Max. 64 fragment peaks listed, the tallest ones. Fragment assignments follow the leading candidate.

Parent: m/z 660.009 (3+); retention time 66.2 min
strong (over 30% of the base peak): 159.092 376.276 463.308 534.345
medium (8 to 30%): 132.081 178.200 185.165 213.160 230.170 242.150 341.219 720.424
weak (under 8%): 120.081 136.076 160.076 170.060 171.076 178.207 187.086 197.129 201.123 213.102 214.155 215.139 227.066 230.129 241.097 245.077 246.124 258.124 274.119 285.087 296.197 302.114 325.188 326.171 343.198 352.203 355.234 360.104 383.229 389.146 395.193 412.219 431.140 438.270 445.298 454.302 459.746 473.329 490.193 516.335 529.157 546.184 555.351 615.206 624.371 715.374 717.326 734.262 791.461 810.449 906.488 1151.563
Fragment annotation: 376.276 -> y1+, 463.308 -> y2+, 534.345 -> y3+, 720.424 -> y4+, 791.461 -> y5+, 906.488 -> y6+, 213.160 -> b2+, 341.219 -> b3+, 454.302 -> b4+, 555.351 -> b5+, 445.298 -> y2-H2O+, 516.335 -> y3-H2O+, 352.203 -> y4-NH3++, 624.371 -> b6-H2O+, 810.449 -> b7-H2O+, 185.165 -> a2+, 197.129 -> internal LT-H2O, 214.155 -> internal LQ-CO, 215.139 -> internal LT, 227.066 -> internal DE-H2O, 230.129 -> internal AW-CO, 242.150 -> internal LQ, 245.077 -> internal DE, 246.124 -> internal SW-CO, 258.124 -> internal AW, 274.119 -> internal SW, 302.114 -> internal WD, 325.188 -> internal QLT-H2O, 343.198 -> internal QLT, 355.234 -> internal LQL, 360.104 -> internal DED, 389.146 -> internal SWD, 431.140 -> internal DEDA, 490.193 -> internal TSWD, 546.184 -> internal WDED, 159.092 -> imm. W, 230.170 -> whole tag
Hits: {"VLQLTSWDEDAWASK[TMT6plex]": 0.99}
Formula: C87[13C]4H137N20[15N]O28 | Calculated mass: 1977.0046 Da | Explained intensity: 84% | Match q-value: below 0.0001 | Protein match: Vinculin (Vcl, Q64727) | Position in protein: 247-261 | Neutral mass: 1977.005 Da

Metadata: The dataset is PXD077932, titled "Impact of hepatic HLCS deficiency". The sample originates from Mus musculus. Sample details: run type: fraction series; material: liver; genotype: Hlcs floxed; time: 24 h fasted; tmt mix: eGFP-injected control and iCre-injected Hlcs liver knockout; fraction: 3. Digestion enzyme: trypsin. How were the spectra acquired? On Orbitrap Fusion Lumos, using HCD.